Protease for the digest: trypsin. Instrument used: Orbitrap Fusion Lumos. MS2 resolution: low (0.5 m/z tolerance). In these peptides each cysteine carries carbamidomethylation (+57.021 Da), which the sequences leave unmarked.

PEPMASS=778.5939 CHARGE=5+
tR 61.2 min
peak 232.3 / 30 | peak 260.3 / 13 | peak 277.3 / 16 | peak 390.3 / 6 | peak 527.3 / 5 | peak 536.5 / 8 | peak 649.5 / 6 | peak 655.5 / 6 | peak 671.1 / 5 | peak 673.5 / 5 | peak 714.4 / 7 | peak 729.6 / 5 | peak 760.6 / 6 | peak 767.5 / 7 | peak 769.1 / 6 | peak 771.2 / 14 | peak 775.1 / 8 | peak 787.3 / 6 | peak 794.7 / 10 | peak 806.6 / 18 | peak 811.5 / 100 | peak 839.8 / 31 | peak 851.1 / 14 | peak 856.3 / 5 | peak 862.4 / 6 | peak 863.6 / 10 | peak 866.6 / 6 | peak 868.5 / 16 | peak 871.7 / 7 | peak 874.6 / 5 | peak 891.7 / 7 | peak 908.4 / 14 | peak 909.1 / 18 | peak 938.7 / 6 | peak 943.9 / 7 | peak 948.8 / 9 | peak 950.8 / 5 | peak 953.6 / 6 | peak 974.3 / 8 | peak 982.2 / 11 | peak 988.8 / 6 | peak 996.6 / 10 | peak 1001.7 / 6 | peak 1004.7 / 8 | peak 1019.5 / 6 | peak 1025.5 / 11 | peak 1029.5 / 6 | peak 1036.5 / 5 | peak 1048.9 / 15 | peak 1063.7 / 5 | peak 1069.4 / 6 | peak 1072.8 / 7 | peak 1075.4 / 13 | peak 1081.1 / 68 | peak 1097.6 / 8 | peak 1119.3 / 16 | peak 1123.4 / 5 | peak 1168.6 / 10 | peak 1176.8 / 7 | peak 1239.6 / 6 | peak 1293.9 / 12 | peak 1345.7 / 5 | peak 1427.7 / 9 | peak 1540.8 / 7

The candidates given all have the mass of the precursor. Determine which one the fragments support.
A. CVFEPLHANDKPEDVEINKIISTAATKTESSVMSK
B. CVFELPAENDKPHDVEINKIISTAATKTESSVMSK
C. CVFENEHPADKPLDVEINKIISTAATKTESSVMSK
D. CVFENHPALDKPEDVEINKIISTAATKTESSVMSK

Choice B, CVFELPAENDKPHDVEINKIISTAATKTESSVMSK. Matched b and y fragment ions: 23 for A, 29 for B, 23 for C and 23 for D.

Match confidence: 0.99
Fragment assignments: 232.3: a2, 260.3: b2, 536.5: b4, 649.5: b5, 671.1: y13^2+, 714.4: y14^2+, 767.5: y7, 771.2: y15^2+, 775.1: prec-18^5+, 868.5: y8, 891.7: y17^2+, 948.8: y18^2+, 982.2: y27^3+, 996.6: y9, 1048.9: y29^3+, 1081.1: y30^3+, 1097.6: y10, 1168.6: y11, 1176.8: y22^2+, 1239.6: y12, 1293.9: y24^2+, 1427.7: y14, 1540.8: y15